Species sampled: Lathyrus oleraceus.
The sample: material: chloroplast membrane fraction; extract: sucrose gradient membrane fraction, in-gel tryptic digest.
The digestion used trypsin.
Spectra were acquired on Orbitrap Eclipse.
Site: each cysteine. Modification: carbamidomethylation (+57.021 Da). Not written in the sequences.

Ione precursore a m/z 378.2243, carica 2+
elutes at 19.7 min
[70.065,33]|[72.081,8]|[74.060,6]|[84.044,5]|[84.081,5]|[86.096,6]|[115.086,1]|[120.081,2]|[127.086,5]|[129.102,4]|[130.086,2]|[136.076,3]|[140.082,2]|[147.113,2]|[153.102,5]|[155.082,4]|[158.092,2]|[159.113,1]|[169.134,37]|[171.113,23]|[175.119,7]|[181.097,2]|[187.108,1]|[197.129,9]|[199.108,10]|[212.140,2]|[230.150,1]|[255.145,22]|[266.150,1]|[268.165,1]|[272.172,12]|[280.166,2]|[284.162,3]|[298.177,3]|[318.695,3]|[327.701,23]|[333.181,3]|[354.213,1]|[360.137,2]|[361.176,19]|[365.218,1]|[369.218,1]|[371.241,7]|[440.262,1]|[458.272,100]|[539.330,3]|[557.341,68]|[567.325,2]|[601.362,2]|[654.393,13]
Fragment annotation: 175.119 = y1; 272.172 = y2; 371.241 = y3; 458.272 = y4; 557.341 = y5; 654.393 = y6; 327.701 = y6++; 199.108 = b2; 298.177 = b3; 158.092 = y1-NH3; 255.145 = y2-NH3; 354.213 = y3-NH3; 440.262 = y4-H2O; 539.330 = y5-H2O; 318.695 = y6-H2O++; 181.097 = b2-H2O; 280.166 = b3-H2O; 74.060 = a1; 171.113 = a2; 369.218 = precursor-H2O++; 159.113 = int. VS-CO; 169.134 = int. PV-CO; 187.108 = int. VS; 197.129 = int. PV; 266.150 = int. PVS-H2O; 284.162 = int. PVS; 70.065 = imm(P); 72.081 = imm(V)
Peptide: TPVSVPR
Estimated confidence: 0.99
Mods: none | Formula: C33H58N10O10 | Theoretical neutral mass: 754.4337 Da | Precursor error: +0.4 ppm | Intensity explained: 84% | Bond coverage: 6 of 6 | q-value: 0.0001 | From protein: Protein kinase domain-containing protein (KIW84_041996, A0A9D4XA35) | Residues: 237-243 | Taxon: Pisum sativum | Observed mass: 754.434 Da